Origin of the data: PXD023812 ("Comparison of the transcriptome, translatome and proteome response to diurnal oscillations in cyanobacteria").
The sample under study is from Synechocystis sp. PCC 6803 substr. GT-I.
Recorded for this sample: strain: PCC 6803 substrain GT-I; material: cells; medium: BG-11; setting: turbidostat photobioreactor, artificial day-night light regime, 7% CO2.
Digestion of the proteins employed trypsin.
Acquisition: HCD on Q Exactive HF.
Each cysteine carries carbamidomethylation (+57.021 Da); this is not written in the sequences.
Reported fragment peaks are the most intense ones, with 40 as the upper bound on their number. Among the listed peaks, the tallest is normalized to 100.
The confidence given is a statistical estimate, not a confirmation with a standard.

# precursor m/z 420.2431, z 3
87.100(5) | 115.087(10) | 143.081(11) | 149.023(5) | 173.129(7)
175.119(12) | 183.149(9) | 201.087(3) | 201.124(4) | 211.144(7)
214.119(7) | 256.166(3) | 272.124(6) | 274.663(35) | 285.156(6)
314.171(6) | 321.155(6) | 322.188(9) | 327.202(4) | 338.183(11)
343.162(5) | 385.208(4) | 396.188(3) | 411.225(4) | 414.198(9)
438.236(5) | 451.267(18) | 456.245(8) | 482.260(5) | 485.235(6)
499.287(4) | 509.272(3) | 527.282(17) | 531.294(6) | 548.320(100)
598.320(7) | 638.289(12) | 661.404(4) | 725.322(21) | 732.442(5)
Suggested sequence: AAAAELAIPLYR (confidence 99%)
Intensity explained: 76%
Bonds covered: 10 of 11
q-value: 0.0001
Source protein: Enolase (eno, P77972)
Residues: 126-137
Measured neutral mass: 1257.707 Da
Fragment ions:
87.100(5) [unknown] | 115.087(10) [a2] | 143.081(11) [b2] | 149.023(5) [unknown] | 173.129(7) [unknown]
175.119(12) [y1] | 183.149(9) [internal IP-CO] | 201.087(3) [internal AE] | 201.124(4) [unknown] | 211.144(7) [internal IP]
214.119(7) [b3] | 256.166(3) [unknown] | 272.124(6) [internal AAE] | 274.663(35) [y4(2+)] | 285.156(6) [b4]
314.171(6) [internal AEL] | 321.155(6) [y2-NH3] | 322.188(9) [unknown] | 327.202(4) [unknown] | 338.183(11) [y2]
343.162(5) [internal AAAE] | 385.208(4) [internal AAEL] | 396.188(3) [b5-H2O] | 411.225(4) [unknown] | 414.198(9) [b5]
438.236(5) [unknown] | 451.267(18) [y3] | 456.245(8) [unknown] | 482.260(5) [unknown] | 485.235(6) [unknown]
499.287(4) [a6] | 509.272(3) [b6-H2O] | 527.282(17) [b6] | 531.294(6) [y4-NH3] | 548.320(100) [y4]
598.320(7) [b7] | 638.289(12) [unknown] | 661.404(4) [y5] | 725.322(21) [unknown] | 732.442(5) [y6]